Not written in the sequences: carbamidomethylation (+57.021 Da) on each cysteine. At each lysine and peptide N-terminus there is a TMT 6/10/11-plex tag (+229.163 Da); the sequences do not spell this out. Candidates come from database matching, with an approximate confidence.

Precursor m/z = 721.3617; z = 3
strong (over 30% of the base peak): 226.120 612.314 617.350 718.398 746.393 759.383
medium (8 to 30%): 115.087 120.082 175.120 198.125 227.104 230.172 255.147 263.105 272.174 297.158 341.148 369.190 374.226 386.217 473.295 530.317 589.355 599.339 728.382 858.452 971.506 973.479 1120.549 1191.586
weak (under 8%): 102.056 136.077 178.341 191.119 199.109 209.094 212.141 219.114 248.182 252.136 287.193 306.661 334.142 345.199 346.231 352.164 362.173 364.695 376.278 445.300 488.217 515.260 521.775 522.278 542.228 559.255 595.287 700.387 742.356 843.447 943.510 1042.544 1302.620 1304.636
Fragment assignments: 175.120 -> y1 | 272.174 -> y2 | 386.217 -> y3 | 515.260 -> y4 | 612.314 -> y5 | 306.661 -> y5(2+) | 759.383 -> y6 | 858.452 -> y7 | 973.479 -> y8 | 1120.549 -> y9 | 1191.586 -> y10 | 287.193 -> b1 | 374.226 -> b2 | 473.295 -> b3 | 530.317 -> b4 | 617.350 -> b5 | 746.393 -> b6 | 843.447 -> b7 | 971.506 -> b8 | 1042.544 -> b9 | 1304.636 -> b11 | 255.147 -> y2-17 | 369.190 -> y3-17 | 595.287 -> y5-17 | 742.356 -> y6-17 | 1302.620 -> y11-17 | 599.339 -> b5-18 | 728.382 -> b6-18 | 346.231 -> a2 | 445.300 -> a3 | 589.355 -> a5 | 718.398 -> a6 | 943.510 -> a8 | 191.119 -> internal AF-28 | 198.125 -> internal PQ-28 | 199.109 -> internal EP-28 | 209.094 -> internal EP-18 | 219.114 -> internal AF | 226.120 -> internal PQ | 227.104 -> internal EP | 263.105 -> internal FD | 297.158 -> internal PQA | 334.142 -> internal AFD | 341.148 -> internal PEN | 362.173 -> internal FDV | 488.217 -> internal FPEN | 559.255 -> internal PQAFD | 102.056 -> imm(E) | 120.082 -> imm(F) | 230.172 -> intact tag
Candidates, best first:
1) GSVGSEPQAFDVFPENPR (0.99)
Mods: only the fixed ones
Molecular formula: C93[13C]4H145N24[15N]O31
Mass error: -0.5 ppm
Matched intensity: 91%
Source protein: Proline-rich transmembrane protein 3 (PRRT3, Q5FWE3)
Protein positions: 49-66
Neutral mass: 2161.063 Da
Order taken from the database: none

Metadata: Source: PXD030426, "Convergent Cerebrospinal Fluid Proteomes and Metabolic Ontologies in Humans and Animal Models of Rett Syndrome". The study's record names Homo sapiens and Rattus norvegicus. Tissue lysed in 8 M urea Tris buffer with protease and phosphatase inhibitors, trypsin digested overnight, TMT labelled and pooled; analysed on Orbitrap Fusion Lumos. Proteolysis: trypsin. Acquisition details: instrument Orbitrap Fusion Lumos, fragmentation HCD.